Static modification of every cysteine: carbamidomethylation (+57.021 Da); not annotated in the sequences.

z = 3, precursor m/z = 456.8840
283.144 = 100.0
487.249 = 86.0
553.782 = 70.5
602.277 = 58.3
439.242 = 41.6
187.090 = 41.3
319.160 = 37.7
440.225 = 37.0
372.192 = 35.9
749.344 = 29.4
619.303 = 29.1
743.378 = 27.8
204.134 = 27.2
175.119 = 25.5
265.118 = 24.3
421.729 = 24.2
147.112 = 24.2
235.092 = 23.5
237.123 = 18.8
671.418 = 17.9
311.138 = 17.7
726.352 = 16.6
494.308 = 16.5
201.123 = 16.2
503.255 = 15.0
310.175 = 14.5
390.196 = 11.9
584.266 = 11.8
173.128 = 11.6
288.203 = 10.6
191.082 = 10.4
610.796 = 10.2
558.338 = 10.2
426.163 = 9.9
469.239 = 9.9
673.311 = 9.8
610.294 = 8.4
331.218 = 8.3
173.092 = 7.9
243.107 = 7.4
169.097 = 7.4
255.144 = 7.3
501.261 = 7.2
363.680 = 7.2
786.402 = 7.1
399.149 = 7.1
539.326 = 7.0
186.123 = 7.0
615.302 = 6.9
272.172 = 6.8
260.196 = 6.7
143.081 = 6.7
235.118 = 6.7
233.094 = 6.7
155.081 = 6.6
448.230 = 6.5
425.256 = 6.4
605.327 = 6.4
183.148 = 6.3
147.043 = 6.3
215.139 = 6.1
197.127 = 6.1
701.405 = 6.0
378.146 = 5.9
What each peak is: 175.119 y1+ | 331.218 y2+ | 743.378 y6+ | 372.192 y6++ | 421.729 y7++ | 503.255 y8++ | 553.782 y9++ | 619.303 y10++ | 726.352 y6-NH3+ | 363.680 y6-NH3++ | 610.294 y10-H2O++ | 235.092 a2+ | 610.796 y10-H2O++ isotope
Possible identities:
- MMTYVPEGERR - 0.99
Mods: none
Intensity explained: 26%
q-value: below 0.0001
Measured neutral mass: 1367.630 Da

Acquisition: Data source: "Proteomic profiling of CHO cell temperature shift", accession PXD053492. The sample comes from Cricetulus griseus. The sample: strain: CHO-K1 (monoclonal antibody producing); material: cells; medium: SFM-II; treatment: 37 °C (no shift). The protease used was trypsin. The mass spectrometer used was Orbitrap Eclipse, with HCD as the fragmentation method.